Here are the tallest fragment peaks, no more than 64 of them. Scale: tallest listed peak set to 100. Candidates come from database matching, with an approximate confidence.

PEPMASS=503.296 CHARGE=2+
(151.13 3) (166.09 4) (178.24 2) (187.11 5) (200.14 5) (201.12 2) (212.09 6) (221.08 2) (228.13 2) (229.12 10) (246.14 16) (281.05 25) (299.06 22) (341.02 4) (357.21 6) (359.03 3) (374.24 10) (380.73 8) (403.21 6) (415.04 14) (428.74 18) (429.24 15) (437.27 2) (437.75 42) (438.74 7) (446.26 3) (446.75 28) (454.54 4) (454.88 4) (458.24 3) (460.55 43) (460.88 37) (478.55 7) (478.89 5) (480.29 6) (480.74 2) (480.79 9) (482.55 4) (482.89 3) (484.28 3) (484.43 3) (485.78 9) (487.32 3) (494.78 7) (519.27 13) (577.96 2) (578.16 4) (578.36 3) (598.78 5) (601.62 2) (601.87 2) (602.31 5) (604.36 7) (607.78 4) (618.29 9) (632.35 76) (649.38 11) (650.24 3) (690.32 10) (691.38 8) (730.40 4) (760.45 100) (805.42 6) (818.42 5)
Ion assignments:
- 228.13: y2-H2O
- 229.12: y2-NH3
- 246.14: y2
- 357.21: y3-NH3
- 374.24: y3
- 380.73: b7^2+
- 428.74: b8-H2O^2+
- 429.24: b8-NH3^2+
- 437.75: b8^2+
- 487.32: y4
- 494.78: parent-NH3^2+
- 519.27: b5
- 604.36: a6
- 632.35: b6
- 760.45: b7
Putative peptide: GRSAFIKNI
Probability: 99%
Modified residues: none | Share of listed intensity explained: 47% | Backbone bonds with an ion: 4 of 8 | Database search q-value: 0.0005 | Protein match: p21-activated protein kinase-interacting protein 1 (PAK1IP1, Q9NWT1) | Precursor neutral mass: 1004.577 Da | Residues the ladder does not order: G1-F5

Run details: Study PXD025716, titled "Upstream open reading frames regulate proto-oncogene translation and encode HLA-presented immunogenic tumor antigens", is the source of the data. Sampled organism(s): Homo sapiens. Recorded for this sample: material: CD34-enriched hematopoietic progenitor cells from mobilized blood; clinical group: benign (no hematological malignancy); extract: HLA class I peptides (W6/32 immunoaffinity); method: nano-LC-MS/MS, Orbitrap Fusion Lumos, CID, positive. The workflow contained no protease digestion step. Fragmented by CID.